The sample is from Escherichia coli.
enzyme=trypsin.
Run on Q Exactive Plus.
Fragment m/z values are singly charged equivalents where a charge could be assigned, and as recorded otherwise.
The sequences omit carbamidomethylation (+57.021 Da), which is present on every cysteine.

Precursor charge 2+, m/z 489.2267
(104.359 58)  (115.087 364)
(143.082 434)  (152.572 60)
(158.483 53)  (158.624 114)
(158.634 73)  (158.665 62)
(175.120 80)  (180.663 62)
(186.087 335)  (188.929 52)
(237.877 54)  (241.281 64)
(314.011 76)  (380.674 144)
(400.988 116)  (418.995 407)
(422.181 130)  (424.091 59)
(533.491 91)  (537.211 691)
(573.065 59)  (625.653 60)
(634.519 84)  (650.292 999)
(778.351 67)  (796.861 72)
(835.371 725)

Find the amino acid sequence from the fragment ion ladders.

The precursor ion at m/z 489.2267 carries charge 2+, so its neutral mass is 976.439 Da.

y series (read from the C-terminus; start 19.018, water plus a proton):
y1 175.120: +156.102 = R
y3 422.181: +247.061 = a gap that fits C(+57.02) + S (order open)
y4 537.211: +115.030 = D
y5 650.292: +113.081 = L/I
y6 778.351: +128.059 = Q
y7 835.371: +57.020 = G
Gap from the last y ion to MH+: 142.08 = tentatively A + A

These steps get as far as [142.08]GQLD[247.061]R, leaving the gaps open. I and L are not distinguished.

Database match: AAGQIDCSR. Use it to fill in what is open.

The gap of 142.08 is AA, calculated 142.074.
The gap of 247.061 is C[Carbamidomethyl]S, calculated 247.063.
Whole peptide: calculated 976.440 Da, measured 976.439.

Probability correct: 99%
Annotated peaks:
a_2 115.087
b_2 143.082
y_1 175.120
internal GQ 186.087
y_6-H2O^2+ 380.674
y_3 422.181
y_4 537.211
y_5 650.292
y_6 778.351
y_7 835.371